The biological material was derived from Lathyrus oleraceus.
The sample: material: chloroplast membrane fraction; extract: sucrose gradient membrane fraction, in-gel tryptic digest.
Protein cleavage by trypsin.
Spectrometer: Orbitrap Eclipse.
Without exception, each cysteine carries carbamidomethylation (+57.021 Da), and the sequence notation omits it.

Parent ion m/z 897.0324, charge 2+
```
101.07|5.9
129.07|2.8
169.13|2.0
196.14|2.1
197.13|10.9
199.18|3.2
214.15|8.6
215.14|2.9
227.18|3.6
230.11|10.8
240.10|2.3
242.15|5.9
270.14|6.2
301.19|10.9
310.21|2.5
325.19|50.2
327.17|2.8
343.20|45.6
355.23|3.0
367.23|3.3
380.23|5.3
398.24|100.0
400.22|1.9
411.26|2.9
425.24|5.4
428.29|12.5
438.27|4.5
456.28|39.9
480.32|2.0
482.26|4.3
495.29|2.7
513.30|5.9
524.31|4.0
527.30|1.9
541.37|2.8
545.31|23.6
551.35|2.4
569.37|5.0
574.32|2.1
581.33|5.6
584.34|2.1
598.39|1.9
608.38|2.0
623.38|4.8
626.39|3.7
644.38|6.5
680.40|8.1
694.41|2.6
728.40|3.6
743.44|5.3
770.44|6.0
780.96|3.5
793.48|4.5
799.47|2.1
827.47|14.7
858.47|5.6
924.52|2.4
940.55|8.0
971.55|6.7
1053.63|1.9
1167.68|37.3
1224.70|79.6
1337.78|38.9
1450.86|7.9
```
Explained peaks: 301.19: y3 +PGK, 398.24: y4 +P, 545.31: y5 +F, 644.38: y6 +V, 743.44: y7 +V, 858.47: y8 +D, 971.55: y9 +L, 1167.68: y11 +PV, 584.34: y11++, 1224.70: y12 +G, 1337.78: y13 +I, 1450.86: y14 +I, 215.14: b2 +IT, 343.20: b3 +Q, 456.28: b4 +I, 569.37: b5 +I, 626.39: b6 +G, 380.23: y4-H2O, 527.30: y10-NH3++, 780.96: y15-H2O++, 197.13: b2-H2O, 325.19: b3-H2O, 438.27: b4-H2O, 551.35: b5-H2O, 608.38: b6-H2O, 428.29: a4, 541.37: a5, 598.39: a6, 199.18: int. II-CO, 214.15: int. QI-CO, 227.18: int. II, 230.11: int. TQ, 242.15: int. QI, 310.21: int. PVL, 355.23: int. QII, 367.23: int. IGPV, 425.24: int. PVLD, 623.38: int. PVLDVV, 101.07: imm(Q)
Best hit: ITQIIGPVLDVVFPPGK (confidence 99%)
Mods: none
Backbone bonds with an ion: 12 of 16
Neutral mass: 1792.050 Da